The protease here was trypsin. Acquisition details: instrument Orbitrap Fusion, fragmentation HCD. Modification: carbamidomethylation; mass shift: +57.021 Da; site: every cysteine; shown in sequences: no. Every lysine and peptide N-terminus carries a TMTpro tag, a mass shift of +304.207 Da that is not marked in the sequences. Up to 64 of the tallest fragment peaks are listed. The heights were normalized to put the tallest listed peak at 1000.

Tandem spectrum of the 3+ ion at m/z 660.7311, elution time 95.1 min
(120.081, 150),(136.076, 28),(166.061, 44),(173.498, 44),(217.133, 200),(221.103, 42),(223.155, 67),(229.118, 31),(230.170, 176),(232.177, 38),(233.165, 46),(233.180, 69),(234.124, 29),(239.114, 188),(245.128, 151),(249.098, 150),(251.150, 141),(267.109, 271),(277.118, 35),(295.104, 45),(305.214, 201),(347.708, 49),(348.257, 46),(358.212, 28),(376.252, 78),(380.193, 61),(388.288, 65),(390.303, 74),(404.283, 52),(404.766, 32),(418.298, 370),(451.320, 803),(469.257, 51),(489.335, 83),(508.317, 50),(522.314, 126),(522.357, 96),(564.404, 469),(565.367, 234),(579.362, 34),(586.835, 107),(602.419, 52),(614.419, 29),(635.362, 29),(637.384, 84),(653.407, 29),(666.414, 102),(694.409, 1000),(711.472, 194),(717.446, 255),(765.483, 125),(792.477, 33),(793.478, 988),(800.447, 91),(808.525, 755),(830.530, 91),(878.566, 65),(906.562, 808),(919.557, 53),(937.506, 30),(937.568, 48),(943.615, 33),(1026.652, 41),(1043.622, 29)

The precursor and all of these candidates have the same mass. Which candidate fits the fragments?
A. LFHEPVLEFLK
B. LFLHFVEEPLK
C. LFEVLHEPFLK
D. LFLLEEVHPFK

Answer C: LFEVLHEPFLK.

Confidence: confident, 99%
Ions assigned:
- 451.320: y1 +K
- 564.404: y2 +L
- 711.472: y3 +F
- 808.525: y4 +P
- 404.766: y4^2+
- 937.568: y5 +E
- 418.298: b1 +L
- 565.367: b2 +F
- 694.409: b3 +E
- 793.478: b4 +V
- 906.562: b5 +L
- 1043.622: b6 +H
- 522.314: b6^2+
- 586.835: b7^2+ +E
- 635.362: b8^2+ +P
- 919.557: y5-H2O
- 390.303: a1
- 666.414: a3
- 765.483: a4
- 878.566: a5
- 217.133: int. PF-CO
- 223.155: int. LH-CO
- 229.118: int. EV
- 239.114: int. HE-CO
- 245.128: int. PF
- 249.098: int. HE-H2O
- 251.150: int. LH
- 267.109: int. HE
- 277.118: int. FE
- 358.212: int. PFL
- 380.193: int. LHE
- 120.081: immonium F
- 305.214: whole tag